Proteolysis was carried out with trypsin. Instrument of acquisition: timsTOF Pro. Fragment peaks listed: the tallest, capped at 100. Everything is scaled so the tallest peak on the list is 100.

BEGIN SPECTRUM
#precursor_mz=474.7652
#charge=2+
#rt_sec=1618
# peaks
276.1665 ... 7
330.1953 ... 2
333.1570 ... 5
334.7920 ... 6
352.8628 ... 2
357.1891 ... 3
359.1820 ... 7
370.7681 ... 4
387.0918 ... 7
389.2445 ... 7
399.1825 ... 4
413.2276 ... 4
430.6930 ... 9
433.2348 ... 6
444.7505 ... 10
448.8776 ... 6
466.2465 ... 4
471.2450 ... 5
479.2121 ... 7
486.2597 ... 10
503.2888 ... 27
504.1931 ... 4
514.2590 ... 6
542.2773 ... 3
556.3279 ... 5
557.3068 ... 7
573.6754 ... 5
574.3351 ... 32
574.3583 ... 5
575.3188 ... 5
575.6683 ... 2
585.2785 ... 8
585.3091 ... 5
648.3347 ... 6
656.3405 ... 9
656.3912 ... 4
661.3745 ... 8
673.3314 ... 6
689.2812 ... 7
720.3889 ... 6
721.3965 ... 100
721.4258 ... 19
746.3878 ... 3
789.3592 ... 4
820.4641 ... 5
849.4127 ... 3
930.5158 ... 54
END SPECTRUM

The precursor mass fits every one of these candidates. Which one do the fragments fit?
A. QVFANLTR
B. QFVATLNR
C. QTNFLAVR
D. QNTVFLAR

A, namely QVFANLTR. How many b and y ions match? 6 for A, 3 for B, 1 for C and 1 for D.

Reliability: 99%
Ions assigned: 276.17 y2 | 389.24 y3 | 503.29 y4 | 574.34 y5 | 721.40 y6 | 820.46 y7 | 486.26 y4-NH3 | 556.33 y5-H2O | 557.31 y5-NH3 | 357.19 b3-H2O | 542.28 b5-H2O | 656.34 b6-NH3 | 466.25 precursor-NH3++ | 333.16 internal FAN